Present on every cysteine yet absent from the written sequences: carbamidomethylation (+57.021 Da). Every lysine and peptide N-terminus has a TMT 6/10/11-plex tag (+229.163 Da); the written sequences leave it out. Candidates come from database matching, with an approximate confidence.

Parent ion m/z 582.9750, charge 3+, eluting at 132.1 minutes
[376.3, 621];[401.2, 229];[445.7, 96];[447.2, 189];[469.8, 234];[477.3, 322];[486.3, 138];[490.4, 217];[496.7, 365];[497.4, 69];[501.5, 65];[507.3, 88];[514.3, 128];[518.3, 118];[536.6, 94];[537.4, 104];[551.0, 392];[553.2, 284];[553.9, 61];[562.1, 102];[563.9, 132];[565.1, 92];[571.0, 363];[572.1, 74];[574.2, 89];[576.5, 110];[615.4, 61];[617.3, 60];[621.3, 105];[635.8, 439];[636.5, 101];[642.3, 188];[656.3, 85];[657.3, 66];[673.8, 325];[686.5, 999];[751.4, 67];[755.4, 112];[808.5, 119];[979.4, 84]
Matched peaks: {"376.3": "a2", "401.2": "y3", "447.2": "b6^2", "490.4": "a3", "496.7": "b7^2", "501.5": "y8^2", "514.3": "y4", "518.3": "b3", "553.2": "b8^2", "617.3": "b9^2", "642.3": "y5", "673.8": "b10^2", "755.4": "y6"}
Potential peptides:
#1 SSNPMM(+15.99)VLQLPER: 65%
#2 SSNPM(+15.99)MVLQLPER: 30%
Same sequence; the site is what is uncertain.
Measured neutral mass: 1745.903 Da

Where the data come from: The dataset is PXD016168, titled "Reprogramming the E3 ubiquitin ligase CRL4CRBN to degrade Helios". The sample was sourced from Homo sapiens. Peptides were produced with trypsin as the protease. Acquisition: CID on Orbitrap Fusion Lumos. MS2 resolution: low (0.5 m/z tolerance).